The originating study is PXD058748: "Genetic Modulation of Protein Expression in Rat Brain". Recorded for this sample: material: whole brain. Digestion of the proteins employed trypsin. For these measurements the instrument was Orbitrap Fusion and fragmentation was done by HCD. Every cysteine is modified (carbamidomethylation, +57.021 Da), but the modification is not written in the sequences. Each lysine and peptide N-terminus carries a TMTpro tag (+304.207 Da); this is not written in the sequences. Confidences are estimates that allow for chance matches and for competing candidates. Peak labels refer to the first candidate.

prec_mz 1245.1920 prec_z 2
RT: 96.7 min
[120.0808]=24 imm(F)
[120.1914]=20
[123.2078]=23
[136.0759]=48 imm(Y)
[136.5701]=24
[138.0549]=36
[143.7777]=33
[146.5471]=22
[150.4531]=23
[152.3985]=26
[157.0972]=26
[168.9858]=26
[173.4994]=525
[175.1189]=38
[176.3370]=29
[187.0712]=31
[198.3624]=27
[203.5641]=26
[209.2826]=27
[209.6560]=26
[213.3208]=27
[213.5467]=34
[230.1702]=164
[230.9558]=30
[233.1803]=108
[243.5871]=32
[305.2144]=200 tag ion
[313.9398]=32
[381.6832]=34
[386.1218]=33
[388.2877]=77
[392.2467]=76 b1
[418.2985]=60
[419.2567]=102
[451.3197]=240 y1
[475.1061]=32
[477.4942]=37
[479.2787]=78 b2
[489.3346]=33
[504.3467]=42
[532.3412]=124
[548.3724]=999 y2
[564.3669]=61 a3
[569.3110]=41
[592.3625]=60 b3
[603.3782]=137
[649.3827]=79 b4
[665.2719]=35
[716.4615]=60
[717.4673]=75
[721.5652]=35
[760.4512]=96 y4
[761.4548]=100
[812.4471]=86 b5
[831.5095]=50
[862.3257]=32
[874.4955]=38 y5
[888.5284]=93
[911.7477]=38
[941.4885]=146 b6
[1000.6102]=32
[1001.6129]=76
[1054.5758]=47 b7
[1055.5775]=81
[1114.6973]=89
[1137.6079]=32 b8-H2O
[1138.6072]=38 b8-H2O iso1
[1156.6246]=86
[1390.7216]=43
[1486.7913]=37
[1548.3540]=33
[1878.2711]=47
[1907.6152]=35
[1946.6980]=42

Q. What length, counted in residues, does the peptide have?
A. Residues: 17.

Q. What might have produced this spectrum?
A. SSLGYEITFSLLNPDPK 99%

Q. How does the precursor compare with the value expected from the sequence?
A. Theoretical m/z 1245.1928; mass error -0.6 ppm.

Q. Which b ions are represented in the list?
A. b1, b2, b3, b4, b5, b6 and b7.

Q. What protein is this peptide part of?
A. GPI-anchor transamidase component PIGS (Pigs, Q5XI31), residues 223 to 239.

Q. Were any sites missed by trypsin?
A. Count: 0.